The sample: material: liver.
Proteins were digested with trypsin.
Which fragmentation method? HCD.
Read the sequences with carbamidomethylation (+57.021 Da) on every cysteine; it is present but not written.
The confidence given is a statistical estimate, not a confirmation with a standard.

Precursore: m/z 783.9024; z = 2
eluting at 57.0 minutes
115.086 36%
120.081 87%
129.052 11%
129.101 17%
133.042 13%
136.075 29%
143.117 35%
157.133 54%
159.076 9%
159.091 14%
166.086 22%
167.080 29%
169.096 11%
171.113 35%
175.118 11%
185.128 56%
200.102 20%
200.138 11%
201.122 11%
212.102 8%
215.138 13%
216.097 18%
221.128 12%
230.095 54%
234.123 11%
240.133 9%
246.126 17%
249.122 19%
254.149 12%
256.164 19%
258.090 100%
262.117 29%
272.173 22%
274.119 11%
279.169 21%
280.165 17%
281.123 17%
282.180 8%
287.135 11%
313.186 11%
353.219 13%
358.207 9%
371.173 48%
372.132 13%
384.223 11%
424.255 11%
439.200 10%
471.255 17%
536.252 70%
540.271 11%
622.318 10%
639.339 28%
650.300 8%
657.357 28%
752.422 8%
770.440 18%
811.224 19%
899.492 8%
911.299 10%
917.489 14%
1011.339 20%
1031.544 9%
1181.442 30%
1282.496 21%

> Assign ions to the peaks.
166.086 y1; 279.169 y2; 439.200 y3; 536.252 y4; 650.300 y5; 185.128 b2; 256.164 b3; 384.223 b4; 471.255 b5; 657.357 b7; 770.440 b8; 1031.544 b10; 540.271 b6-H2O; 639.339 b7-H2O; 752.422 b8-H2O; 899.492 b9-H2O; 157.133 a2; 287.135 internal AQS; 313.186 internal IAQ; 371.173 internal PCL; 372.132 internal NPC; 120.081 imm(F); 133.042 imm(C(cam))

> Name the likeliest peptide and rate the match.
AIAQSSVIFNPCLF
Estimated probability: 99%

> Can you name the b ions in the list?
b2, b3, b4, b5, b7, b8 and b10.

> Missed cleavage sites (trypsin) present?
No missed cleavages.

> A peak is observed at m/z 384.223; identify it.
The ion b4 accounts for m/z 384.223: the first 4 residues (AIAQ), charge 1+.

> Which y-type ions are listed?
y1, y2, y3, y4 and y5.